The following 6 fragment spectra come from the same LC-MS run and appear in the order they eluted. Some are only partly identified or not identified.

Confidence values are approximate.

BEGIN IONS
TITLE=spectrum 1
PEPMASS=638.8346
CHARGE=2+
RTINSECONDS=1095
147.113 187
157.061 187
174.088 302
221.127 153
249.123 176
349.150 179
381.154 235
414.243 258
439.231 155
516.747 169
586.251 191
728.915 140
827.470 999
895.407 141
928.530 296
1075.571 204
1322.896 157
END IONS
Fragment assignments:
- 147.113: y1 +K
- 827.470: y7
- 414.243: y7(2+)
- 928.530: y8 +T
- 1075.571: y9 +F
- 349.150: b3 +NSF
- 174.088: a2
- 221.127: internal FT-28
- 249.123: internal FT
- 439.231: internal PNNL
Call: NSFTPNNLNKK (probable)
Modifications: none
Calculated mass: 1275.6571 Da
Error: -2.0 ppm
Neutral mass: 1275.655 Da

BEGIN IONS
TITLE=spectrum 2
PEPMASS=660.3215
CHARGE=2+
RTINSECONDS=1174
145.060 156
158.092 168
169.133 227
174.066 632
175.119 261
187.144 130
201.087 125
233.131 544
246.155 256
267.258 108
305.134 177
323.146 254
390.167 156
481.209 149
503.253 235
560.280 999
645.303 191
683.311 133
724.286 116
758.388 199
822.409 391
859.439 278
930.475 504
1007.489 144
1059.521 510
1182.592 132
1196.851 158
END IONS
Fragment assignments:
- 175.119: y1 +R
- 645.303: y5
- 758.388: y6 +L
- 859.439: y7 +T
- 930.475: y8 +A
- 1059.521: y9 +E
- 390.167: b3 +M[Oxidation]IE
- 158.092: y1-17
- 233.131: a2
Call: M[Oxidation]IEATLNQNNR (confident)
Modifications: oxidation on M1
Calculated mass: 1318.6299 Da
Error: -1.1 ppm
Neutral mass: 1318.628 Da

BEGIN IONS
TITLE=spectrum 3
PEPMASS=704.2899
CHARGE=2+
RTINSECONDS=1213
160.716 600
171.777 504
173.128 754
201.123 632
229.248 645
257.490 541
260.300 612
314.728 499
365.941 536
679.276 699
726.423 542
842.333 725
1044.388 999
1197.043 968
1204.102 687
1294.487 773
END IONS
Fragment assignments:
- 679.276: y5
- 842.333: y6 +Y
- 1044.388: y8 +DS
- 1294.487: y10 +SY
- 201.123: b2 +IS
- 173.128: a2
Call: ISYDSYC[Carbamidomethyl]EQDK (confident)
Modifications: carbamidomethylation on C7
Calculated mass: 1406.5660 Da
Error: -0.5 ppm
Neutral mass: 1406.565 Da

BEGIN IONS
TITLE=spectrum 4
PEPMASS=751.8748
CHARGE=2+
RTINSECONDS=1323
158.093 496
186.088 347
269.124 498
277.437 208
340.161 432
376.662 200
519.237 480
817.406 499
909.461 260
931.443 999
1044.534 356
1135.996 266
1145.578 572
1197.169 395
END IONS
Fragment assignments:
- 519.237: y5
- 817.406: y8 +GLQ
- 931.443: y9 +N
- 1044.534: y10 +I
- 1145.578: y11 +T
- 186.088: b2 +NA
- 269.124: b3-18
- 340.161: b4-18
- 158.093: a2
Call: NATATINGLQGGEEK (probable)
Modifications: none
Calculated mass: 1501.7372 Da
Error: -1.5 ppm
Neutral mass: 1501.735 Da

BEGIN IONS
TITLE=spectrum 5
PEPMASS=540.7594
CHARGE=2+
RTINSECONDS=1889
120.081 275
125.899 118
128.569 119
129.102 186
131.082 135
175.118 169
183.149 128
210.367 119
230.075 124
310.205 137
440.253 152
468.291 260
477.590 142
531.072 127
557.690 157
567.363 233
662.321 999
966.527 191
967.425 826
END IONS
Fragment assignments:
- 175.118: y1 +R
- 967.425: y7
- 662.321: b5
- 120.081: imm F
Call: LFWSQDER (likely)
Neutral mass: 1079.504 Da

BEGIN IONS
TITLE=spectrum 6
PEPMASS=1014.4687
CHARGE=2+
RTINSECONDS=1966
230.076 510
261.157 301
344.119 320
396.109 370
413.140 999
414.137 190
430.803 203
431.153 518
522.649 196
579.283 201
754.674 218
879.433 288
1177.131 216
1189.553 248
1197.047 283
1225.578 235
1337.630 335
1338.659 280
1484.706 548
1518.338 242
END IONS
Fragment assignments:
- 261.157: y2 +NK
- 879.433: y7
- 1337.630: y11
- 1484.706: y12 +F
- 230.076: b2 +DN
- 344.119: b3 +N
- 431.153: b4 +S
- 413.140: b4-18
Call: DNNSIFLETDNYNNLNK (probable)
Modifications: none
Calculated mass: 2026.9232 Da
Error: -0.2 ppm
Neutral mass: 2026.923 Da

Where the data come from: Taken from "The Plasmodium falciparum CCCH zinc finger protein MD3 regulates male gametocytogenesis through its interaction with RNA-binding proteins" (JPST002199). Protein cleavage by trypsin. Frag. method: HCD.